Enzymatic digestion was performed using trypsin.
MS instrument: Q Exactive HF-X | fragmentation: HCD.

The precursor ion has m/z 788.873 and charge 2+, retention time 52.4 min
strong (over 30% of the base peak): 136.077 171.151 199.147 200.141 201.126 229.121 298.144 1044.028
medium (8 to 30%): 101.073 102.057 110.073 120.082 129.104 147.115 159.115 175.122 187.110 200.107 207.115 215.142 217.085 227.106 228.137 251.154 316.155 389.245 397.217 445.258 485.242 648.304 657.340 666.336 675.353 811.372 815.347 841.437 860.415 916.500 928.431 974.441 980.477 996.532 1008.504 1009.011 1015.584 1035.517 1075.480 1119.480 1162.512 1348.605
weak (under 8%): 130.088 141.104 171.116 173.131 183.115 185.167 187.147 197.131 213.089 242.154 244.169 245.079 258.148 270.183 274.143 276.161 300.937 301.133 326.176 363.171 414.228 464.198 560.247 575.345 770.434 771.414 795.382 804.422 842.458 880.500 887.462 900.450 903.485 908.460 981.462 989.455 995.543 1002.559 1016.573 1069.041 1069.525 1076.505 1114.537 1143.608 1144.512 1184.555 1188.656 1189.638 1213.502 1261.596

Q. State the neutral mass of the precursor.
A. 1575.731 Da, the result of (m/z minus 1.00728) times 2.

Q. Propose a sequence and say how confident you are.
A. DISVSTYYYHLSE 99%

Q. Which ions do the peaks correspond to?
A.
y4: 485.242
y5: 648.304
y6: 811.372
y7: 974.441
y8: 1075.480
y9: 1162.512
y10: 1261.596
y11: 1348.605
b2: 229.121
b3: 316.155
y2-H2O: 217.085
y9-H2O: 1144.512
b3-H2O: 298.144
b4-H2O: 397.217
a2: 201.126
int. SVS: 274.143
int. YYH: 464.198
immonium E: 102.057
immonium H: 110.073
immonium Y: 136.077

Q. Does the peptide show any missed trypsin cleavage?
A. Missed sites: 0.

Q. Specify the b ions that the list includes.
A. b2 and b3.

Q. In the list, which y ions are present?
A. y4, y5, y6, y7, y8, y9, y10 and y11.